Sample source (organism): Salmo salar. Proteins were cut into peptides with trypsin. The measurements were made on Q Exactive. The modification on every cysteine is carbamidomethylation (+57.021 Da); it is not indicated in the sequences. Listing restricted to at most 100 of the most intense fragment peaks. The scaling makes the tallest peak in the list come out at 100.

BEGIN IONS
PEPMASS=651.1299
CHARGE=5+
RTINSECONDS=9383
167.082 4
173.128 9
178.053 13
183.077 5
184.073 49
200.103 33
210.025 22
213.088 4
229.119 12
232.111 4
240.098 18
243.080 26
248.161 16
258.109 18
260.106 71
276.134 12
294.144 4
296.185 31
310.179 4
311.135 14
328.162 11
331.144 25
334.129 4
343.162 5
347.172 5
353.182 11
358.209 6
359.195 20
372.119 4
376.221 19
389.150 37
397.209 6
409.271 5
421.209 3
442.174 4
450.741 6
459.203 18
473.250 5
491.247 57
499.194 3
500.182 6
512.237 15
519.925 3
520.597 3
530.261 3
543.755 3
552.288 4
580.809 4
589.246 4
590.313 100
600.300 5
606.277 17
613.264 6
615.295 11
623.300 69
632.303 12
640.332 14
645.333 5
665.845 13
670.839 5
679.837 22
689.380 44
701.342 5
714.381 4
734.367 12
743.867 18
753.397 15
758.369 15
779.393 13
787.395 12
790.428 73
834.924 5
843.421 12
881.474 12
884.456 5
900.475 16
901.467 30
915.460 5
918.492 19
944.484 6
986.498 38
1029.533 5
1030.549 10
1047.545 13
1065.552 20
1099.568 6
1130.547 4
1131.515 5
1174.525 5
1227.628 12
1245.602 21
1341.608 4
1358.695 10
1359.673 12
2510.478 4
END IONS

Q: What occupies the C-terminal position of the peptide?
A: Lysine, written K.

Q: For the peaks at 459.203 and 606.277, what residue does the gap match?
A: Delta = 147.074; match: phenylalanine (F) (residue mass 147.068).

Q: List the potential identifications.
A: MQAQFKPLADDLQAQMEQLFQTVVDQTK, firm

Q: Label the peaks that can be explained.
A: 200.103 = QA internal, 229.119 = DL internal, 232.111 = a2, 240.098 = EQ-H2O internal, 243.080 = b2-NH3, 248.161 = y2, 258.109 = EQ internal, 260.106 = b2, 276.134 = QF internal, 328.162 = QAQ internal, 331.144 = b3, 343.162 = VDQ internal, 347.172 = AQF internal, 358.209 = y3-H2O, 359.195 = y3-NH3, 376.221 = y3, 389.150 = QME internal, 397.209 = PLAD internal, 442.174 = b4-NH3, 450.741 = y8-H2O^2, 459.203 = b4, 491.247 = y4, 512.237 = PLADD internal, 580.809 = y10-H2O^2, 589.246 = b5-NH3, 590.313 = y5, 606.277 = b5, 623.300 = b11^2, 645.333 = y11-NH3^2, 670.839 = b12-H2O^2, 679.837 = b12^2, 689.380 = y6, 734.367 = b6, 743.867 = b13^2, 779.393 = b14^2, 790.428 = y7, 843.421 = b15^2, 900.475 = y8-H2O, 901.467 = y8-NH3, 918.492 = y8, 944.484 = b8, 1047.545 = y9-H2O, 1065.552 = y9, 1130.547 = b10, 1245.602 = b11, 1358.695 = b12